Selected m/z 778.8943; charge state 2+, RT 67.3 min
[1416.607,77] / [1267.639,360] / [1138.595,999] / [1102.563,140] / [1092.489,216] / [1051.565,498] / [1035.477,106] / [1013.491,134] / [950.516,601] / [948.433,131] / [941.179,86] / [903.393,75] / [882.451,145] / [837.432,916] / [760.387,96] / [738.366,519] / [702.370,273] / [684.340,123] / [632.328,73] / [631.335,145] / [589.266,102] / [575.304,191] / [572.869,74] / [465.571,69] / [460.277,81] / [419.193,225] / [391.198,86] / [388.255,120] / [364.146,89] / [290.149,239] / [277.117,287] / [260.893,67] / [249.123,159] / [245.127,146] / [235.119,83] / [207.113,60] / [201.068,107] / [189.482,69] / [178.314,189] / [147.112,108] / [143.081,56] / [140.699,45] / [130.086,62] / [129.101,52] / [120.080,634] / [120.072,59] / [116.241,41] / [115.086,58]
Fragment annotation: 1138.595 y10+; 837.432 y7+; 120.080 immonium F; 950.516 y8+; 738.366 y6+; 1051.565 y9+; 1267.639 y11+; 277.117 internal FE; 290.149 b3+; 419.193 b4+; 575.304 y5+; 249.123 internal FE-CO; 147.112 y1+; 589.266 b6-H2O+; 391.198 a4+; 460.277 y4+; 130.086 y1-NH3+; 115.086 a2+; 143.081 b2+; 129.101 y1-H2O+
Candidates:
- AAFESTIVYDEIAK (prob. 99%)
Mods: none
Molecular formula: C71H109N15O24
Theoretical neutral mass: 1555.7770 Da
Mass error: -1.9 ppm
Intensity explained: 67%
Cleavages seen: 10 of 13
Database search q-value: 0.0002

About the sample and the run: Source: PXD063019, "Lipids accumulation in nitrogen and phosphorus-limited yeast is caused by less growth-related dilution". Species in the dataset: Yarrowia lipolytica and Rhodotorula toruloides. Sample conditions: strain: IFO0880; material: cells; method: label-free data-dependent acquisition, Orbitrap Fusion Lumos. Protein digestion was performed with trypsin. Fragmentation = HCD.